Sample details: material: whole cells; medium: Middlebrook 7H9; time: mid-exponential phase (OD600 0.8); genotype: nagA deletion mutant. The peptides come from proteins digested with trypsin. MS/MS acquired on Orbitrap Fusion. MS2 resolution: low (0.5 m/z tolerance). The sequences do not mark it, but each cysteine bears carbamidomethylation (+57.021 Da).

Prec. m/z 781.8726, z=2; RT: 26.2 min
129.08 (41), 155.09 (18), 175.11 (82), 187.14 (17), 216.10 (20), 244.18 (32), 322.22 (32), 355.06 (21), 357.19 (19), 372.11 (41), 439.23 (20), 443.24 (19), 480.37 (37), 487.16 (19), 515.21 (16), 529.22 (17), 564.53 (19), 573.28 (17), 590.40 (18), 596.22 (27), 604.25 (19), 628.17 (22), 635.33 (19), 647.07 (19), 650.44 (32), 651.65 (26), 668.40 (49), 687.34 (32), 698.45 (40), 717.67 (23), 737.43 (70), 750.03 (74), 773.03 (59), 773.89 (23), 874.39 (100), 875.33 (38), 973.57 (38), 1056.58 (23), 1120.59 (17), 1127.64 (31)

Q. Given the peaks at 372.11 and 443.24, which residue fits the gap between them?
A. It works out to 71.13, which fits alanine (A) (residue mass 71.04).

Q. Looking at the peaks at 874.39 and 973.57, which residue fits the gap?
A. The observed gap, 99.18, agrees with the residue mass of valine (V), 99.07.

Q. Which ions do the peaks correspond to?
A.
- 175.11: y(1) +R
- 480.37: y(4) +AYA
- 650.44: y(6) +AV
- 737.43: y(7) +S
- 874.39: y(8) +H
- 973.57: y(9) +V
- 487.16: y(9)++
- 1120.59: y(10) +M[Oxidation]
- 596.22: y(11)++ +A
- 244.18: b(2) +NE
- 372.11: b(3) +Q
- 443.24: b(4) +A
- 590.40: b(5) +M[Oxidation]
- 355.06: b(3)-NH3
- 573.28: b(5)-NH3
- 216.10: a(2)
- 773.03: precursor-H2O++
- 875.33: y(8) isotope

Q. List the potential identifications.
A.
1. NEQAM[Oxidation]VHSAVAYAR - 99%

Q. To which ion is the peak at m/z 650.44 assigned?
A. m/z 650.44 is y(6): the last 6 residues (AVAYAR), charge 1+.

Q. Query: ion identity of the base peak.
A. m/z 874.39 is identified as y(8), representing the last 8 residues (HSAVAYAR), charge 1+.

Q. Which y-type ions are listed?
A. y1, y4, y6, y7, y8, y9, y10 and y11.